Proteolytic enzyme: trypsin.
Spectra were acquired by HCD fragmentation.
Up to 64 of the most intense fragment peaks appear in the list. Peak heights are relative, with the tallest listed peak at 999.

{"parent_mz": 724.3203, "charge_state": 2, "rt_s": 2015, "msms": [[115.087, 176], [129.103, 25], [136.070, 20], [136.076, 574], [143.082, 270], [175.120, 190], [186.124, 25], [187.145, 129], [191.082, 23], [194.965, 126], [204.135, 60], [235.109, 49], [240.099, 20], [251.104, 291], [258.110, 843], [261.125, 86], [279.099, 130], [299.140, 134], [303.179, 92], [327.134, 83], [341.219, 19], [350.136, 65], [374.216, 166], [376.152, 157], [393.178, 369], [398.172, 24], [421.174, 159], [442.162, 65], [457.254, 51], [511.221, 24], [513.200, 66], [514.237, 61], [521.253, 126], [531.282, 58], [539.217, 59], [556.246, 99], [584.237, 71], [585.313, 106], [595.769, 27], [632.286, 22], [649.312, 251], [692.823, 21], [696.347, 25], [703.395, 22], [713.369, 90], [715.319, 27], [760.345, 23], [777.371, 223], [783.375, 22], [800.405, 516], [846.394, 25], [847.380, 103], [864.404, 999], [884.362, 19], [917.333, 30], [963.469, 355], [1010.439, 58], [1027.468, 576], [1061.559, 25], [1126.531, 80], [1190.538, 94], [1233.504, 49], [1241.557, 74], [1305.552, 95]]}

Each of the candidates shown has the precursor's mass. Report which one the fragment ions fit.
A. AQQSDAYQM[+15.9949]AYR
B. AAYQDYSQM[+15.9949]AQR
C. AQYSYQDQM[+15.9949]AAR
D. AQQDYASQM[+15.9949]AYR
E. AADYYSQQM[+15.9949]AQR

Select E (AADYYSQQM[+15.9949]AQR). Count of matched b and y ions: 3 for A, 7 for B, 1 for C, 2 for D and 16 for E.

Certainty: 99%
Explained peaks:
175.120,y1
303.179,y2
374.216,y3
521.253,y4
649.312,y5
777.371,y6
864.404,y7
1027.468,y8
514.237,y8++
1190.538,y9
595.769,y9++
1305.552,y10
143.082,b2
258.110,b3
421.174,b4
584.237,b5
457.254,y4-CH4SO
585.313,y5-CH4SO
632.286,y5-NH3
713.369,y6-CH4SO
760.345,y6-NH3
800.405,y7-CH4SO
846.394,y7-H2O
847.380,y7-NH3
963.469,y8-CH4SO
1010.439,y8-NH3
1126.531,y9-CH4SO
1241.557,y10-CH4SO
240.099,b3-H2O
115.087,a2
393.178,a4
556.246,a5
715.319,prec-H2O++
251.104,internal YS
279.099,internal DY
299.140,internal YY-CO
327.134,internal YY
350.136,internal ADY
442.162,internal DYY
513.200,internal ADYY
136.076,imm Y